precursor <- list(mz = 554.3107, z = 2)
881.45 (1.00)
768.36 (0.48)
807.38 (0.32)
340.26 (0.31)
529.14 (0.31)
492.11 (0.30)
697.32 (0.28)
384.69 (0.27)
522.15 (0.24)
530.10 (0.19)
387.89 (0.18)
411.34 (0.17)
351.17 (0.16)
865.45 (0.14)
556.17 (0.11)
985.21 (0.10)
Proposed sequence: LIIAGGSAYSR
Posterior probability: 0.90
Modifications: none
Elemental formula: C49H82N14O15
Error: -1.4 ppm
Intensity explained: 52%
Protein match: Serine hydroxymethyltransferase (glyA, Q9A8J6)
Position in protein: 177-187
Protein's organism: Caulobacter vibrioides
Measured neutral mass: 1106.607 Da
Fragment annotation: b3 340.26, y8^2+ 384.69, y7 697.32, y8 768.36, y9 881.45

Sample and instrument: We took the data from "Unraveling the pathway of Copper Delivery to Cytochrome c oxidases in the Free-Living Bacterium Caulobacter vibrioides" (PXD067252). Taxon: Caulobacter vibrioides NA1000. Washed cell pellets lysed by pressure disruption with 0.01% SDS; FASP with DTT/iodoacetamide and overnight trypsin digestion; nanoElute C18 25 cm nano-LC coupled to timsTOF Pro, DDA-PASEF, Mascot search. Conditions of this sample: strain: NA1000; material: whole cells. Proteins were subjected to digestion with trypsin. Instrument for these spectra: timsTOF Pro.